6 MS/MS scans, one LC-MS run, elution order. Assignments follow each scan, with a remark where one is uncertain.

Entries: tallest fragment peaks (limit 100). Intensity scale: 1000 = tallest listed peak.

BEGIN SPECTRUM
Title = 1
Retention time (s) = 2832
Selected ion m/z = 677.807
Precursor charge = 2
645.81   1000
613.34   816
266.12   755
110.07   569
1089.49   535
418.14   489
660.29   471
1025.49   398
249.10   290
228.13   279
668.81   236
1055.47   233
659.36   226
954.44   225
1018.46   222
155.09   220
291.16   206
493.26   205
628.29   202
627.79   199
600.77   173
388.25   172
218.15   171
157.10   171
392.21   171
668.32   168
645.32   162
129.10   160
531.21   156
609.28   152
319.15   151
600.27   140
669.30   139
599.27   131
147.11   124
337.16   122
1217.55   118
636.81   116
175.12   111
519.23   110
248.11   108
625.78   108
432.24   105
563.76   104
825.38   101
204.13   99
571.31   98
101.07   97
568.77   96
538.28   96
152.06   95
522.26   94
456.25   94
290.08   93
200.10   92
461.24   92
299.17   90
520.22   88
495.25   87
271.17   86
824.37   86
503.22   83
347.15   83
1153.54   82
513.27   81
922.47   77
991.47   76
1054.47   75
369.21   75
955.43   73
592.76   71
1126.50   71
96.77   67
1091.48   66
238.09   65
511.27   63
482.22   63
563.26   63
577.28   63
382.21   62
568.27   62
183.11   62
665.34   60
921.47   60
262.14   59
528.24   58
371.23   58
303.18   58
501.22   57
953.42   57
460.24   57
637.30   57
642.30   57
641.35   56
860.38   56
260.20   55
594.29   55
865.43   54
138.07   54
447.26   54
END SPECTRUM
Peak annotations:
101.07: imm Q
110.07: imm H
175.12: y1
248.11: b2-H2O
249.10: b2-NH3
266.12: b2
303.18: y3
319.15: b3-H2O
337.16: b3
501.22: y10-NH3++
511.27: y5
577.28: y12-CH4SO++
600.27: y12-H2O++
600.77: y12-NH3++
609.28: y12++
645.81: parent-CH4SO++
665.34: y7-CH4SO
668.81: parent-H2O++
669.30: parent-NH3++
860.38: y8
1018.46: y10
1025.49: y11-CH4SO
1089.49: y11
1153.54: y12-CH4SO
1217.55: y12
Proposed peptide: HQAGTMAM[+15.9949]AHAGR
Certainty: about even
Competing matches: HQAGTM[+15.9949]AMAHAGR (about even)
Same sequence; the site is what is uncertain.
Measured neutral mass: 1353.599 Da

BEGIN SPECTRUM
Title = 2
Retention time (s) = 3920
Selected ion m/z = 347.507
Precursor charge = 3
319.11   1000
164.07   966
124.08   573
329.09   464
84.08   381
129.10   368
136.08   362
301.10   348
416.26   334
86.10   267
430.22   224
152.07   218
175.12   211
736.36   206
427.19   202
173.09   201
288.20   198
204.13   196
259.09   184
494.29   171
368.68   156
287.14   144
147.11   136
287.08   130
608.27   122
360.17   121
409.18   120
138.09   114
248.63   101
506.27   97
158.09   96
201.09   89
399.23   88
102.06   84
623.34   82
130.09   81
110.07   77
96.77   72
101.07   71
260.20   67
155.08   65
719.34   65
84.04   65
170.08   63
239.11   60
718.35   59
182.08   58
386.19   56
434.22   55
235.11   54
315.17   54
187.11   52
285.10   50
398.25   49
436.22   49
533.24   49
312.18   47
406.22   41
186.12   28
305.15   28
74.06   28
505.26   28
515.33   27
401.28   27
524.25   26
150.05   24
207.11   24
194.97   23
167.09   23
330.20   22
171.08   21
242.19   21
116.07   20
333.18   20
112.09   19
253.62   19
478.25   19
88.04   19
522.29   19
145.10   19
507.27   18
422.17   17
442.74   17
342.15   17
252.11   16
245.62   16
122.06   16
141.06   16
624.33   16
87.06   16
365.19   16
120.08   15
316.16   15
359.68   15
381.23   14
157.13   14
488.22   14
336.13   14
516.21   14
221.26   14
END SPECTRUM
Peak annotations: nothing assigned
Proposed peptide: no peptide assigned
Measured neutral mass: 1039.499 Da

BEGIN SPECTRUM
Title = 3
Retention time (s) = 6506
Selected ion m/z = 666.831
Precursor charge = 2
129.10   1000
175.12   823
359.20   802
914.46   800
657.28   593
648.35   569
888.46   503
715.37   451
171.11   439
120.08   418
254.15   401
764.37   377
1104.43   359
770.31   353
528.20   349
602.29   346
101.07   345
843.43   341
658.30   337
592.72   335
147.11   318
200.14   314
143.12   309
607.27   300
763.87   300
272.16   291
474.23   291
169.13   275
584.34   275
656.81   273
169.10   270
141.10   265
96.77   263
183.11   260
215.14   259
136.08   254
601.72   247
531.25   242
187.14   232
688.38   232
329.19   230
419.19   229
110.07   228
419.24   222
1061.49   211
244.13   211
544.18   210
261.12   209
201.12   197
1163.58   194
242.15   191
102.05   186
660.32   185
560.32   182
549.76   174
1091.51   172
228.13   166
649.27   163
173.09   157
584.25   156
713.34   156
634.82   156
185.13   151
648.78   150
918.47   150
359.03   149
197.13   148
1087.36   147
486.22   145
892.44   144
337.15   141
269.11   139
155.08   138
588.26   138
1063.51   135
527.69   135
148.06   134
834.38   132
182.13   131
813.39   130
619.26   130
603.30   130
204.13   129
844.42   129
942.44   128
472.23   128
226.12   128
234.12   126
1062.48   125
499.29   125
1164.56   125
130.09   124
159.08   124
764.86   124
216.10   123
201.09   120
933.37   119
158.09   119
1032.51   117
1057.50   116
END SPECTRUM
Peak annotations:
101.07: imm Q
158.09: y1-NH3
159.08: b2
175.12: y1
254.15: b3-H2O
272.16: b3
359.20: y3
419.19: b4
474.23: y4
531.25: y9++
602.29: y5
715.37: y6
843.43: y7
914.46: y8
1061.49: y9
Proposed peptide: ASLM[+15.9949]AQLQDPSR
Certainty: almost certain
Mods: oxidation on M4; Elemental formula: C54H93N17O20S; Cleavages seen: 9 of 11; Measured neutral mass: 1331.647 Da

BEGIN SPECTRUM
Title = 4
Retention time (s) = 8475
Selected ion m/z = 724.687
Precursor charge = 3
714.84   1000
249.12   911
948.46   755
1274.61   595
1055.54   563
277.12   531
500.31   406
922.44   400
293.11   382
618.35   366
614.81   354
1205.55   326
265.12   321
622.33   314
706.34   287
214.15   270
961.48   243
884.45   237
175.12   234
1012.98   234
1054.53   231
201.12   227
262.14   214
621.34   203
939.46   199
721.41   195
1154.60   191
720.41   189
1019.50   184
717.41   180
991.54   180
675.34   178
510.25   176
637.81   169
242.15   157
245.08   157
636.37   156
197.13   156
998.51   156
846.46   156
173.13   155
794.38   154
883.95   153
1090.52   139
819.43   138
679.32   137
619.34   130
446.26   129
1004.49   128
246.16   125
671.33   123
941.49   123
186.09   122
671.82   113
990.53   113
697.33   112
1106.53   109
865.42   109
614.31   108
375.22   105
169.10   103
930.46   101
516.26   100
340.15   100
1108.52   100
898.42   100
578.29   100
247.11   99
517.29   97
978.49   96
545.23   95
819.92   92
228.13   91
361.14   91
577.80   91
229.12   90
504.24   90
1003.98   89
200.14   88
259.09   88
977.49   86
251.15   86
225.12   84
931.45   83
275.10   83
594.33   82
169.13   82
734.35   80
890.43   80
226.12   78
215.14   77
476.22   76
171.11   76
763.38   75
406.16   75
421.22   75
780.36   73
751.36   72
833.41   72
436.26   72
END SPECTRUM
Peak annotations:
249.12: a2
277.12: b2
406.16: b3
510.25: y9++
516.26: y4
637.81: y12++
679.32: y5
697.33: y13-H2O++
706.34: y13++
819.43: y15++
865.42: y7
883.95: y16++
884.45: y16++ isotope
898.42: b7
922.44: y8
939.46: y17-H2O++
948.46: y17++
1003.98: y18-H2O++
1004.49: y18-H2O++ isotope
1012.98: y18++
1019.50: y9
1106.53: y10
1274.61: y12
Proposed peptide: FEEEILHPASPGSVYHMTK
Certainty: almost certain
Mods: none; Elemental formula: C98H146N24O30S; Cleavages seen: 12 of 18; Measured neutral mass: 2171.039 Da

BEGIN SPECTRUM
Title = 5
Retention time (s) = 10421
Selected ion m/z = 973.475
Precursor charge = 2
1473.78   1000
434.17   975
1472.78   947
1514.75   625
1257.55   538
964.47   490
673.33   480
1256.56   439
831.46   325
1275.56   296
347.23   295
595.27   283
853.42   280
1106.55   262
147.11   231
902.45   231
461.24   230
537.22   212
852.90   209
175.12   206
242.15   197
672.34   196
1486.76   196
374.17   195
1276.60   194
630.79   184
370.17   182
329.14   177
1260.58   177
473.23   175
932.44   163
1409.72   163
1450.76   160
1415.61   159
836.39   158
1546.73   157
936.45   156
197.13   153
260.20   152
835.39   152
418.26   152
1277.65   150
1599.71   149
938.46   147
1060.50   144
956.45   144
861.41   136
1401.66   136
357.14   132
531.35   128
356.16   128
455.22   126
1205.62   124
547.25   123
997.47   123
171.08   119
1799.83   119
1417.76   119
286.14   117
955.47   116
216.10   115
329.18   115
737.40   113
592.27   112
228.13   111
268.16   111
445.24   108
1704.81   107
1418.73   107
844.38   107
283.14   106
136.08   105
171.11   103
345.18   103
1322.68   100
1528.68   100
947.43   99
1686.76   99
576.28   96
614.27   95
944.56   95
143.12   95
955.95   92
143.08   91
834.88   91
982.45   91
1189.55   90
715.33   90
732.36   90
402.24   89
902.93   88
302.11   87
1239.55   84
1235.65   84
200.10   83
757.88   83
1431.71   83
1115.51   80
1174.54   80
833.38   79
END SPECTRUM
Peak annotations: nothing assigned
Proposed peptide: none found
Measured neutral mass: 1944.935 Da

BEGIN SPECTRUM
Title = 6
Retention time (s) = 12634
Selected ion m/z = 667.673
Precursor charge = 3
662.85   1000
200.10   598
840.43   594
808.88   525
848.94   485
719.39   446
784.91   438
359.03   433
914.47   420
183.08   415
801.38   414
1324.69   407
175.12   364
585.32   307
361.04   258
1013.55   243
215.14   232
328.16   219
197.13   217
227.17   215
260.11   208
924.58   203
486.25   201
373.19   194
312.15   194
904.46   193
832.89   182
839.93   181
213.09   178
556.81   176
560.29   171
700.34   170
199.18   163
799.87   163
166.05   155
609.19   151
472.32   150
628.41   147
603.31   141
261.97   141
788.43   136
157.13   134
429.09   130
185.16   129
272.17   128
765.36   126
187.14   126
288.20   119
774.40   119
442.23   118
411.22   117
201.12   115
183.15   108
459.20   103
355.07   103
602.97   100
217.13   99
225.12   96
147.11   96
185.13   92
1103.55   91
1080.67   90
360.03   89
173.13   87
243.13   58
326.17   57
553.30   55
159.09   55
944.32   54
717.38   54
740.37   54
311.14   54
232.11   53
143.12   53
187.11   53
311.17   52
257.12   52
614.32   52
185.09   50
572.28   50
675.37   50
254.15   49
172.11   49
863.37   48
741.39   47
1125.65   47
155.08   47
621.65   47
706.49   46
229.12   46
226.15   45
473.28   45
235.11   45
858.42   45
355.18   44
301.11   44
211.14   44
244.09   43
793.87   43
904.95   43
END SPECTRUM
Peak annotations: nothing assigned
Proposed peptide: unknown
Measured neutral mass: 1999.997 Da

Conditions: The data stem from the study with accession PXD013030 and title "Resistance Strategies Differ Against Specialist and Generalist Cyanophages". Conditions of this sample: organism: Synechococcus; treatment: cyanophage infection. Proteins were proteolysed with trypsin. Instrument: Q Exactive, HCD.